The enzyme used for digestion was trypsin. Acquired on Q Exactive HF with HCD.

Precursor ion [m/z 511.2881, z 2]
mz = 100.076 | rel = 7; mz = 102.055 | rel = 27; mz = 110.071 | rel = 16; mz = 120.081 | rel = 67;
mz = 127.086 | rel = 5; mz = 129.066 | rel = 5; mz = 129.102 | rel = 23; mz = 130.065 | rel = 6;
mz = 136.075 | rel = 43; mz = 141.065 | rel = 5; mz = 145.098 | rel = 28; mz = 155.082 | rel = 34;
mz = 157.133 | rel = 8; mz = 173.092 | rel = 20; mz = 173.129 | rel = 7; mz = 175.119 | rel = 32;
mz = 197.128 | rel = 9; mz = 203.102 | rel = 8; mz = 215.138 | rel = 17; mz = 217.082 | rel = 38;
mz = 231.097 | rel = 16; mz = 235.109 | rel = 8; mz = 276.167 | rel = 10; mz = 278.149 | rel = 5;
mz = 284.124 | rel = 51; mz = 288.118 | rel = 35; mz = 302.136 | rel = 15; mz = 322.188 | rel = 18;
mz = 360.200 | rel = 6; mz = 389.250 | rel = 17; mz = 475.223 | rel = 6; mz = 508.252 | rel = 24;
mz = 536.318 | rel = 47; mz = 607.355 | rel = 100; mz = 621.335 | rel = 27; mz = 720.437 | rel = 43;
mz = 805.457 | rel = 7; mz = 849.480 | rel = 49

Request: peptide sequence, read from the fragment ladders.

The precursor ion at m/z 511.2881 carries charge 2+, so its neutral mass is 1020.562 Da.

Reading the y ions from the C-terminus, with water plus a proton (19.018) as the start:
y1 175.119: +156.101 = R
y2 276.167: +101.048 = T
y3 389.250: +113.083 = L/I
y4 536.318: +147.068 = F
y5 607.355: +71.037 = A
y6 720.437: +113.082 = L/I
y7 849.480: +129.043 = E
Spacing between the final y ion and MH+: 172.09 = tentatively A + T, order unknown

Series: b; read from: N-terminus; start: a proton (1.007):
b2 173.092: +172.085 = tentatively A + T, order unknown
b3 302.136: +129.044 = E

What the steps support is (172.085 Da)ELAFLTR; they leave the rest open. I and L are not distinguished.

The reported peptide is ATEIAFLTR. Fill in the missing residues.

AT accounts for the 172.085 gap (calc. 172.085).
Calculated mass 1020.560 Da; observed 1020.562 Da.

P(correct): 0.99
Fragment ions: 102.055 -> Imm-E, 120.081 -> Imm-F, 145.098 -> a2, 155.082 -> b2-H2O, 173.092 -> b2, 175.119 -> y1, 197.128 -> int(LT-H2O), 203.102 -> int(TE-CO), 215.138 -> int(LT), 231.097 -> int(TE), 276.167 -> y2, 284.124 -> b3-H2O, 302.136 -> b3, 389.250 -> y3, 536.318 -> y4, 607.355 -> y5, 720.437 -> y6, 849.480 -> y7